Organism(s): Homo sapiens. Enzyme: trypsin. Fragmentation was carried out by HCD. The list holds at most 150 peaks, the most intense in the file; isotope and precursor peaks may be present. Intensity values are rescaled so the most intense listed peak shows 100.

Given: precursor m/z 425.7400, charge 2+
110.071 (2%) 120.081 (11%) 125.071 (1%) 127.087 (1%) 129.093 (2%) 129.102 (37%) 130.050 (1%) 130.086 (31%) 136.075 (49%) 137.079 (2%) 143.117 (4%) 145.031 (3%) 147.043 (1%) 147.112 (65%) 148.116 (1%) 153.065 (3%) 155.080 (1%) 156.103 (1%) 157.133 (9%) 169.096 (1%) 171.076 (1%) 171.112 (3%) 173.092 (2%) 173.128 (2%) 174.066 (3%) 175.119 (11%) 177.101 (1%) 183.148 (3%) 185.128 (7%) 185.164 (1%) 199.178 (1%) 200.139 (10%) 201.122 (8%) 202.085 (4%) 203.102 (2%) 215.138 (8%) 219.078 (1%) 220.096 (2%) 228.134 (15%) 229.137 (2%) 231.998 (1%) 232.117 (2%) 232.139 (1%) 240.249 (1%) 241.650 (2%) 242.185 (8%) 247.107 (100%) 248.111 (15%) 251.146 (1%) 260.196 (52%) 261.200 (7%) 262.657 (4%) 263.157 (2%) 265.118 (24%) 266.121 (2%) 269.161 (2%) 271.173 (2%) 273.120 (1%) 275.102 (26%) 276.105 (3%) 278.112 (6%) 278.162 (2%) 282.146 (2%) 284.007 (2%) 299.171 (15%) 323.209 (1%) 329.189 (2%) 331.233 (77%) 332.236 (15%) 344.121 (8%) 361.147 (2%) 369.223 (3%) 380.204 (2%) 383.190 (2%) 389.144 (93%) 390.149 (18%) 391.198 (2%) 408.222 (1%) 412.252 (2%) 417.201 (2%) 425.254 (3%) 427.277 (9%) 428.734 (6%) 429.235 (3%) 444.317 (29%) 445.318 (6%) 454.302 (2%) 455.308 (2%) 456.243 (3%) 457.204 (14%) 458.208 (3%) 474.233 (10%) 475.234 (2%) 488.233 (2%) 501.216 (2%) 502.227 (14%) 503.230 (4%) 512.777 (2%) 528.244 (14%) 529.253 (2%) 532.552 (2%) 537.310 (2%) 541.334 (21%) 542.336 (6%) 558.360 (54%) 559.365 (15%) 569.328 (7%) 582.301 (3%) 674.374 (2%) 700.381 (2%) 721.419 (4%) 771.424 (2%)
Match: EYNLALK
P(correct): 0.90
Molecular formula: C39H63N9O12
Calculated monoisotopic mass: 849.4596 Da
Error: +6.8 ppm
Matched intensity: 68%
Bonds covered: 6 of 6
Protein's organism: Homo sapiens
Precursor neutral mass: 849.465 Da
Identified fragments:
129.102  y1-H2O+
130.086  y1-NH3+
136.075  imm Y
137.079  imm Y M+1
147.112  y1+
148.116  y1+ M+1
157.133  internal-LA-CO
185.128  internal-LA
200.139  internal-NL-CO
228.134  internal-NL
229.137  internal-NL M+1
242.185  y2-H2O+
260.196  y2+
261.200  y2+ M+1
265.118  a2+
266.121  a2+ M+1
271.173  y5-NH3++
275.102  b2-H2O+
276.105  b2-H2O+ M+1
278.112  internal-YN
299.171  internal-NLA
331.233  y3+
332.236  y3+ M+1
389.144  b3-H2O+
390.149  b3-H2O+ M+1
391.198  internal-YNL
412.252  internal-NLAL
444.317  y4+
445.318  y4+ M+1
502.227  b4-H2O+
503.230  b4-H2O+ M+1
541.334  y5-NH3+
542.336  y5-NH3+ M+1
558.360  y5+
559.365  y5+ M+1
721.419  y6+